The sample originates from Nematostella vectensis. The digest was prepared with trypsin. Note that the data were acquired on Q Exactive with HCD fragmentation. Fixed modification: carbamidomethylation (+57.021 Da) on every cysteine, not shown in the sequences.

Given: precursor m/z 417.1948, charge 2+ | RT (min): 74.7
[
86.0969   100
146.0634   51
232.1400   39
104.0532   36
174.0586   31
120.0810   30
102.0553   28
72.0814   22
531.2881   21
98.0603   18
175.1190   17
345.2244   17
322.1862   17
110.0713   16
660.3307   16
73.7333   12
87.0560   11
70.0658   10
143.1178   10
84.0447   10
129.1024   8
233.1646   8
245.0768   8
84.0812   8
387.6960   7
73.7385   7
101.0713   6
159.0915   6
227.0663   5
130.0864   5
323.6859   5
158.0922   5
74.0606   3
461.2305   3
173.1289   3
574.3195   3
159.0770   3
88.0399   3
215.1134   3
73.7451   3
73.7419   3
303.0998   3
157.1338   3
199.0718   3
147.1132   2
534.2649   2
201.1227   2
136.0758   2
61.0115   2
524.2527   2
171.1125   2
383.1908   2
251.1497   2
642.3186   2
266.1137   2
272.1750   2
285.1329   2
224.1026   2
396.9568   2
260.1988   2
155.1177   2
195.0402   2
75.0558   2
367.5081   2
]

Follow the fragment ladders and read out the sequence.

Converting the precursor at m/z 417.1948 (2+) to neutral mass gives 832.375 Da.

y series read C-terminus first; origin at water plus a proton (19.018):
y1 175.1190: +156.1012 = R
y2 232.1400: +57.0210 = G
y3 345.2244: +113.0844 = L/I
y(n) 531.2881: +186.0637 = a gap (could be W, or A + D, or E + G, in either order)
y(n) 660.3307: +129.0426 = E
Step from the last y ion to MH+: 173.05 = M with the terminal +42.01

Reading the b ions from the N-terminus, with a proton (1.007) as the start:
b1 174.0586: +173.0513 = M with the terminal +42.01
b2 303.0998: +129.0412 = E

Putting the steps together: [Acetyl]-ME<186.0637>LGR. This is not a full sequence. Read L as L or I.

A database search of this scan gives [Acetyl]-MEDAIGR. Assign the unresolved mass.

The gap of 186.0637 is DA, calculated 186.064.
Its calculated mass is 832.375 Da, and the precursor gives 832.375.

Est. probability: 99%
Annotated peaks: 84.0447 is imm. E-H2O, 86.0969 is imm. L/I, 88.0399 is imm. D, 102.0553 is imm. E, 104.0532 is imm. M, 143.1178 is int. IG-CO, 146.0634 is a1, 158.0922 is y1-NH3, 171.1125 is int. IG, 174.0586 is b1, 175.1190 is y1, 215.1134 is y2-NH3, 227.0663 is int. ED-H2O, 232.1400 is y2, 245.0768 is int. ED, 303.0998 is b2, 345.2244 is y3, 531.2881 is y5, 642.3186 is y6-H2O, 660.3307 is y6